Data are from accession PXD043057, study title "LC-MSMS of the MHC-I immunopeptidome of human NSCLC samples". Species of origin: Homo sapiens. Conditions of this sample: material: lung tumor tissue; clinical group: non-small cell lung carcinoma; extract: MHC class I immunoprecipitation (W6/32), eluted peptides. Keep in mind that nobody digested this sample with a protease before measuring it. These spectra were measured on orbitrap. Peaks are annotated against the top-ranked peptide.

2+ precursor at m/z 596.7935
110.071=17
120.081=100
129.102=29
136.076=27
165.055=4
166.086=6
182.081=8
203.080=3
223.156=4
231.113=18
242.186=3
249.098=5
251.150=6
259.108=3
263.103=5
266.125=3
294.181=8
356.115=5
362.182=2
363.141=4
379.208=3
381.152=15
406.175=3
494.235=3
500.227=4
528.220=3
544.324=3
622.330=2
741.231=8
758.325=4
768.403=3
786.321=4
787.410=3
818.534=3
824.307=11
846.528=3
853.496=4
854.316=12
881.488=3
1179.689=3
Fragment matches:
y(1) 166.086
y(2) 294.181
y(4) 544.324
y(6) 787.410
b(2) 259.108
b(3) 406.175
b(6) 786.321
a(2) 231.113
a(6) 758.325
int HL-28 223.156
int LK 242.186
int HL 251.150
int FD 263.103
int QH 266.125
int QHL 379.208
int DQH 381.152
int DQHL 494.235
int FDQH 528.220
imm(H) 110.071
imm(F) 120.081
Candidate sequences:
1. (-17.03)-QFFDQHLKF - firm, 99%
Protein: Alpha-1,3-mannosyl-glycoprotein 2-beta-N-acetylglucosaminyltransferase (MGAT1, P26572); Position in protein: 323-331